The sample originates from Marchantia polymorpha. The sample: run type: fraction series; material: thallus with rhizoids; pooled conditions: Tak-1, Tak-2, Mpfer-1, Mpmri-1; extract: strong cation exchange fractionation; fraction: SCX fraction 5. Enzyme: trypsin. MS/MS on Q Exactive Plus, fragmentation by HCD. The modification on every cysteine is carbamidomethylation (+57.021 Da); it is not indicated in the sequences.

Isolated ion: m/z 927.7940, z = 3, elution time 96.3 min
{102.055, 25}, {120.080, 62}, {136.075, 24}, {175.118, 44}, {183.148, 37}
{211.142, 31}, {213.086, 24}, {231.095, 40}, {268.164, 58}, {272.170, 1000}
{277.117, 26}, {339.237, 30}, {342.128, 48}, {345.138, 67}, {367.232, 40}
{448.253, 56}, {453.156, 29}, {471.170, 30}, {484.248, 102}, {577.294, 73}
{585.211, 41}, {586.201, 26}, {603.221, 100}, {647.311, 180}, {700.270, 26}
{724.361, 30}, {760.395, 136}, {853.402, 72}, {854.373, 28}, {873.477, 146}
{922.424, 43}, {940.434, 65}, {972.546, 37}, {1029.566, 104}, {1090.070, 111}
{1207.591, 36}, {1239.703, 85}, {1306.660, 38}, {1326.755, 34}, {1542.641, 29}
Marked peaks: a_1 = 102.055 | imm. F = 120.080 | imm. Y = 136.075 | y_1 = 175.118 | int PL-CO = 183.148 | int PL = 211.142 | int PD = 213.086 | a_2 = 231.095 | int PLG = 268.164 | y_2 = 272.170 | int EF = 277.117 | b_3-H2O = 342.128 | int TEN = 345.138 | int PLGV = 367.232 | int PPGPV = 448.253 | b_4-H2O = 471.170 | y_4 = 484.248 | int PPGPVE = 577.294 | b_5-H2O = 585.211 | b_5-NH3 = 586.201 | b_5 = 603.221 | y_5 = 647.311 | b_6 = 700.270 | y_6 = 760.395 | y_7 = 873.477 | y_8 = 972.546 | y_9 = 1029.566 | y_20(2+) = 1090.070 | y_11 = 1239.703 | b_14 = 1542.641
Proposed peptide: EETENPPGPVEFESPLGVILYPDPR
Probability: 98%
Modifications: none | Calculated monoisotopic mass: 2780.3545 Da | Share of listed intensity explained: 87% | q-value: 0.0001 | Order not fixed by the main ion series: E1-N5, P7-S14, P15-L16, P22-D23